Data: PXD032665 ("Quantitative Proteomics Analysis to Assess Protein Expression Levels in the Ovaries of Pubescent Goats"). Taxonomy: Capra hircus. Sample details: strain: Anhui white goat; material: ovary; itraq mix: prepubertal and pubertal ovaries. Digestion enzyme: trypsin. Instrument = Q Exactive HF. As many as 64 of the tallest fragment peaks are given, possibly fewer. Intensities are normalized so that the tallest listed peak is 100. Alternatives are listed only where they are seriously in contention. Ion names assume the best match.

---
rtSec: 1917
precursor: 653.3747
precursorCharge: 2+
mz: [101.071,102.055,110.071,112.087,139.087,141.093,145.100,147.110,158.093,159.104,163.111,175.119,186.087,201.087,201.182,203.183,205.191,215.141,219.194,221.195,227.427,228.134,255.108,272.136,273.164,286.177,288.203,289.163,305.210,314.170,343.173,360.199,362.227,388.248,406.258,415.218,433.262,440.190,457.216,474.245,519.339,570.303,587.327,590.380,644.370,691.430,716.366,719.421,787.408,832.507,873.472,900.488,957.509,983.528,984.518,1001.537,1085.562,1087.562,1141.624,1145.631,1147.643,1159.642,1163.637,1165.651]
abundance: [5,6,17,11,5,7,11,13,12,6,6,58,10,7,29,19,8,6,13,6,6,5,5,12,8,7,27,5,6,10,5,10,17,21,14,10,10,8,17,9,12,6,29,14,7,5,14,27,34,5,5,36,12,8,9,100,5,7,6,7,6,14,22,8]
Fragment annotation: 175.119 [y1 +R] | 289.163 [y2 +N] | 360.199 [y3 +A] | 474.245 [y4 +N] | 587.327 [y5 +I] | 716.366 [y6 +E] | 787.408 [y7 +A] | 900.488 [y8 +L] | 406.258 [b1 +[+304.2054]-T] | 519.339 [b2 +L] | 590.380 [b3 +A] | 719.421 [b4 +E] | 832.507 [b5 +I] | 158.093 [y1-NH3] | 272.136 [y2-NH3] | 343.173 [y3-NH3] | 457.216 [y4-NH3] | 570.303 [y5-NH3] | 691.430 [a4] | 644.370 [parent-H2O²⁺] | 314.170 [int. LAE] | 102.055 [immonium E] | 112.087 [immonium R-NH3] | 305.210 [tag ion]
Possible sequences:
#1 [+304.2054]-TLAEINANR [very strong, 99%]
Modified residues: an iTRAQ 8-plex tag on the N-terminus
Chemical formula: C48[13C]7H96N17[15N]O18
Cleavages seen: 8 of 8